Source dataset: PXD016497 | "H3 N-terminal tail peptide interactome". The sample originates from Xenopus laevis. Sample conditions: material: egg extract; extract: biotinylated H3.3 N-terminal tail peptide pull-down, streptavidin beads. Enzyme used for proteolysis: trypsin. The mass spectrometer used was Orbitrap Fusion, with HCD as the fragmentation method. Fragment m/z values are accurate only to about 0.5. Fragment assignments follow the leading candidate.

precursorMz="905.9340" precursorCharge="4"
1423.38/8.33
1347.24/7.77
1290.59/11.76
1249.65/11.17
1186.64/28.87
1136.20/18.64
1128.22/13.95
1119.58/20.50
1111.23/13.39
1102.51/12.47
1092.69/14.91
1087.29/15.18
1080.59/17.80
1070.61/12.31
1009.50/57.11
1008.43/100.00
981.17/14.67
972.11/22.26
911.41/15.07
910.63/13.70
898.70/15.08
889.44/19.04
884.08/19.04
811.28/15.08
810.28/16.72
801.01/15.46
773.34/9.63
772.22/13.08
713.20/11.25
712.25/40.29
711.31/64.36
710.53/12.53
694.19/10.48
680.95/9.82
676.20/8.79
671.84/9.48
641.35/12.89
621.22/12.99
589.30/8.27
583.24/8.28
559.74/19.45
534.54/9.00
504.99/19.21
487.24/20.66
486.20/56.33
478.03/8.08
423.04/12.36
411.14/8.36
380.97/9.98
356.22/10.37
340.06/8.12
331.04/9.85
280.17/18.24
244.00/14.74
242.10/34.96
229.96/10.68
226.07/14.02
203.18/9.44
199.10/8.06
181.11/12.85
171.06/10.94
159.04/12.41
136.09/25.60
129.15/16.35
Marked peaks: 486.20 (y4+) | 711.31 (y6+ +PQ) | 356.22 (y6++) | 810.28 (y7+ +V) | 911.41 (y8+ +T) | 1008.43 (y9+ +P) | 1249.65 (y11+ +LQ) | 423.04 (b4+) | 1290.59 (b12+) | 972.11 (b17++) | 1186.64 (b21++) | 171.06 (b2-H2O+) | 242.10 (b3-H2O+) | 621.22 (b6-H2O+) | 889.44 (b16-H2O++) | 1347.24 (b24-NH3++) | 136.09 (immonium Y) | 487.24 (y4+ isotope) | 1009.50 (y9+ isotope)
Candidate sequences:
#1 TSAYESIDQHGTLYDNFTDNVLQPTVPQPNQK (confidence 90%)
PTMs: none; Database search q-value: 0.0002; Precursor neutral mass: 3619.707 Da; Stretches of unproven order: T1-Y4, E5-T12, L13-F17, T18-V21, L22-Q23, P27-Q28, P29-K32